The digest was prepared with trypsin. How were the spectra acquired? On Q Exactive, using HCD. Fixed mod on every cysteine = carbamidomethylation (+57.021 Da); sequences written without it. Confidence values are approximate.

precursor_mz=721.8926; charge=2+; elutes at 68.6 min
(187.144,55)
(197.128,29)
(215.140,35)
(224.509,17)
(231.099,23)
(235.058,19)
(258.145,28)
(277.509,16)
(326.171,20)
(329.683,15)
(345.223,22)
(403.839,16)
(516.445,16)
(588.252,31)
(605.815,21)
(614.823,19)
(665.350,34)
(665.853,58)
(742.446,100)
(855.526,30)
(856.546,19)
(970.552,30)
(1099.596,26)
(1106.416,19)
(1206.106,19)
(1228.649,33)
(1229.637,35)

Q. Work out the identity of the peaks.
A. 187.144 is a2 | 197.128 is b2-H2O | 215.140 is b2 | 231.099 is int TE | 258.145 is y2-NH3 | 326.171 is b3-H2O | 588.252 is b5 | 605.815 is y10-H2O²⁺ | 614.823 is y10²⁺ | 665.350 is y11²⁺ | 742.446 is y6 | 855.526 is y7 | 970.552 is y8 | 1099.596 is y9 | 1228.649 is y10

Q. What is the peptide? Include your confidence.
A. ITEEDLPKIEQK
Confidence: very strong

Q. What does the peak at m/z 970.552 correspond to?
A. m/z 970.552 = y8; the last 8 residues (DLPKIEQK), charge 1+.

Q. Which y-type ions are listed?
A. y6, y7, y8, y9, y10 and y11.

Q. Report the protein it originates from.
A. Threonine--tRNA ligase (thrS, O67583), residues 113 to 124.